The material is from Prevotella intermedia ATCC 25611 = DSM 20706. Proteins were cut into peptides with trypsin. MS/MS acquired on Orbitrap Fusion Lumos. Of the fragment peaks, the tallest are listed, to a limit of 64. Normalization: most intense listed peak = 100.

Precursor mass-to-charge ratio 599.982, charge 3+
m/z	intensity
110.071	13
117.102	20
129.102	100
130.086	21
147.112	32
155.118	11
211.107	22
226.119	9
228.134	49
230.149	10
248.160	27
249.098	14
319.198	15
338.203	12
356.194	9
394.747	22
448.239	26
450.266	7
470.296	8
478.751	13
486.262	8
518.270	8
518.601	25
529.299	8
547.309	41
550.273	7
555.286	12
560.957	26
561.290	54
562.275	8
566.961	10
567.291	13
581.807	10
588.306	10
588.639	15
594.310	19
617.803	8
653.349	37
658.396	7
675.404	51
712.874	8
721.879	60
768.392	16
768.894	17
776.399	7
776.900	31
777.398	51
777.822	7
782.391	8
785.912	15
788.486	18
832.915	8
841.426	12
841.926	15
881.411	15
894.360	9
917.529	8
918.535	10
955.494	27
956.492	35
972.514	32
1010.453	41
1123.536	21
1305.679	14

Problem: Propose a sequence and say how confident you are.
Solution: VQQHGTTEEIKVEATK
Posterior probability: 0.99

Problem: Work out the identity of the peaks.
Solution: 110.071 imm H | 129.102 y1-H2O | 130.086 y1-NH3 | 147.112 y1 | 211.107 b2-NH3 | 228.134 b2 | 230.149 y2-H2O | 248.160 y2 | 319.198 y3 | 338.203 y6++ | 356.194 b3 | 394.747 y7++ | 448.239 y4 | 450.266 y8-H2O++ | 470.296 int(EIKV) | 529.299 y5-H2O | 547.309 y5 | 550.273 b5 | 562.275 b10++ | 566.961 y15+++ | 567.291 y15+++ M+1 | 594.310 parent-NH3+++ | 617.803 b11-NH3++ | 653.349 y12++ | 675.404 y6 | 712.874 y13-H2O++ | 721.879 y13++ | 776.900 y14-H2O++ | 777.398 y14-NH3++ | 785.912 y14++ | 788.486 y7 | 841.426 y15-NH3++ | 841.926 y15-NH3++ M+1 | 881.411 b8 | 917.529 y8 | 1010.453 b9 | 1123.536 b10 | 1305.679 y12